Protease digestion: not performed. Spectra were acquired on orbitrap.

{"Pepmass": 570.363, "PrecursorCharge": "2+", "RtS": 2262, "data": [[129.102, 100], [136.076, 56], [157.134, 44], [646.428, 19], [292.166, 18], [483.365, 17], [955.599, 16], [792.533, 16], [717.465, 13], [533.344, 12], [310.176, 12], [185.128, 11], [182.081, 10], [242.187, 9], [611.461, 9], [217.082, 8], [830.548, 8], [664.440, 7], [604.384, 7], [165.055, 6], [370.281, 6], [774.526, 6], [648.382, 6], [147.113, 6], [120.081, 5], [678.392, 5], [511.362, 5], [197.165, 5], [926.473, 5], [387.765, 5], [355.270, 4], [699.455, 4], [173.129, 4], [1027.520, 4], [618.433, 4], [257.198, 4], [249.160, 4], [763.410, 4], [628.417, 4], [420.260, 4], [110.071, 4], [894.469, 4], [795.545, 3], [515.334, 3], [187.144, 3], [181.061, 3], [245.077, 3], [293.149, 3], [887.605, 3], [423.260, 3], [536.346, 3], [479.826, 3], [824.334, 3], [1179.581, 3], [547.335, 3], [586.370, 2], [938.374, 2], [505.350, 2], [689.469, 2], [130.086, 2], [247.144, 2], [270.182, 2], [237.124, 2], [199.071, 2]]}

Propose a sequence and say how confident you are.
ALYKKILKY, 0.99

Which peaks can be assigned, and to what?
182.081 → y1
310.176 → y2
423.260 → y3
536.346 → y4
664.440 → y5
792.533 → y6
955.599 → y7
185.128 → b2
604.384 → b5
717.465 → b6
830.548 → b7
479.826 → b8²⁺
292.166 → y2-H2O
293.149 → y2-NH3
586.370 → b5-H2O
699.455 → b6-H2O
157.134 → a2
689.469 → a6
355.270 → KIL internal
370.281 → KKI internal
420.260 → YKK internal
483.365 → KKIL internal
533.344 → LYKK internal
136.076 → immonium Y

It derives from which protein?
Ras-related protein Rab-20 (RAB20, Q9NX57), residues 156 to 164.

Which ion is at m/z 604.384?
m/z 604.384 is identified as b5, representing the first 5 residues (ALYKK), charge 1+.

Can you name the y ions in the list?
y1, y2, y3, y4, y5, y6 and y7.

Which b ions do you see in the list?
b2, b5, b6, b7 and b8.